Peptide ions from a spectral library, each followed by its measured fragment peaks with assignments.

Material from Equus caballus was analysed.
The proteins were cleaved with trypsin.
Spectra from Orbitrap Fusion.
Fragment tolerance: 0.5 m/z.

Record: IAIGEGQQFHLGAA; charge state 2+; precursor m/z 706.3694
[371.00,15]
[400.23,17]
[468.26,15] <y5>
[484.29,15] <b5>
[576.51,19]
[591.50,17]
[597.71,16]
[598.63,16]
[605.62,36]
[614.33,100] <y12^2>
[615.15,68]
[626.17,20]
[630.28,25]
[634.31,17]
[641.23,20]
[649.95,14] <y13^2>
[653.34,23]
[660.47,18]
[661.75,62]
[662.43,28]
[670.46,27]
[671.35,23]
[674.45,18]
[675.52,17]
[676.48,23]
[678.50,31]
[679.29,64]
[680.17,23]
[684.50,22]
[685.34,15]
[686.32,14]
[687.66,17]
[688.37,89]
[689.33,32]
[691.72,26]
[692.84,16]
[694.25,33]
[695.10,19]
[696.94,100] <precursor-H2O^2>
[697.79,53]
[743.42,19] <y7>
[756.81,17]
[767.08,15]
[774.68,14]
[784.78,18]
[786.55,17]
[788.64,20]
[797.56,37] <b8>
[801.78,17]
[806.43,17]
[811.26,23]
[813.49,23]
[815.38,27]
[831.62,17]
[832.43,19]
[846.40,16]
[863.63,20]
[864.60,24]
[928.43,46] <y9>
[929.49,15] <y9 isotope>
[945.36,21]
[1081.56,18] <b10>
[1114.50,48] <y11>
[1115.44,18] <y11 isotope>
Reliability: 99%